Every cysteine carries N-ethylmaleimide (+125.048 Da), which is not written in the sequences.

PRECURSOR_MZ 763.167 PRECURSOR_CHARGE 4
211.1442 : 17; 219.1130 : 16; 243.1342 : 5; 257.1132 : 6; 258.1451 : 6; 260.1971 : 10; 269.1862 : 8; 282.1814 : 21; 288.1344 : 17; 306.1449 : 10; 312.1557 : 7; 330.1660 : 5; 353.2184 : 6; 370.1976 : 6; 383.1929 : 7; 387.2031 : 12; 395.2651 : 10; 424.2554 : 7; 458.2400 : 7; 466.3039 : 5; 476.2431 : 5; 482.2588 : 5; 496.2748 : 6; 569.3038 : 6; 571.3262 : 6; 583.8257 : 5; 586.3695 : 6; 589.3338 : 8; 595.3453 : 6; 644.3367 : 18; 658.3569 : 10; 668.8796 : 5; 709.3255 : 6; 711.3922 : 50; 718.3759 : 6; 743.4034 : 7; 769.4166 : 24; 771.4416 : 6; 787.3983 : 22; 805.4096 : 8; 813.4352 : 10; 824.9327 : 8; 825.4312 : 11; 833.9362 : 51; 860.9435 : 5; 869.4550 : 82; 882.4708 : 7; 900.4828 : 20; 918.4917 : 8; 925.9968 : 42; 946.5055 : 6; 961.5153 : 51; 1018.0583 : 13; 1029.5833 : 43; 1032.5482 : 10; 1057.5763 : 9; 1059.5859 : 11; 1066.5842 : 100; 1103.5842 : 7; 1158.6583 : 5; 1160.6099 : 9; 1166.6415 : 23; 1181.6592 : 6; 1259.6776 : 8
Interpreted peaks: 211.1442 int IP | 219.1130 b2 | 243.1342 int LE | 258.1451 int SVA | 260.1971 y2 | 282.1814 int PLA | 288.1344 b3-H2O | 306.1449 b3 | 312.1557 int LES-H2O | 330.1660 int LES | 387.2031 b4-H2O | 395.2651 int IPLA | 458.2400 b5-H2O | 466.3039 int PLALA | 571.3262 b6-H2O | 583.8257 y10 2+ | 589.3338 b6 | 595.3453 int PLALAE | 668.8796 y12 2+ | 711.3922 y20 3+ | 718.3759 b7 | 769.4166 y14 2+ | 787.3983 b8-H2O | 805.4096 b8 | 824.9327 y15-H2O 2+ | 825.4312 y15-NH3 2+ | 833.9362 y15 2+ | 860.9435 y16-NH3 2+ | 869.4550 y16 2+ | 900.4828 b9-H2O | 918.4917 b9 | 925.9968 y17 2+ | 961.5153 y18 2+ | 1018.0583 y19 2+ | 1029.5833 y9 | 1057.5763 y20-H2O 2+ | 1066.5842 y20 2+ | 1166.6415 y10 | 1181.6592 b12-H2O
Call: AFSVALESIPLALAENSGLHPIETLSELK
Conf.: very strong, 99%
Backbone bonds with an ion: 16 of 28

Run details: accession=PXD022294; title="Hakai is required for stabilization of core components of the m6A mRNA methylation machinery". The specimen is from Drosophila melanogaster. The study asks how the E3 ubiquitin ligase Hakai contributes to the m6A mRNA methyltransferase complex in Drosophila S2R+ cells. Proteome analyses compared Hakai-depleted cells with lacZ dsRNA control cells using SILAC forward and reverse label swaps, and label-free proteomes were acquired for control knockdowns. Protein cleavage by trypsin. Acquired on Q Exactive Plus with HCD.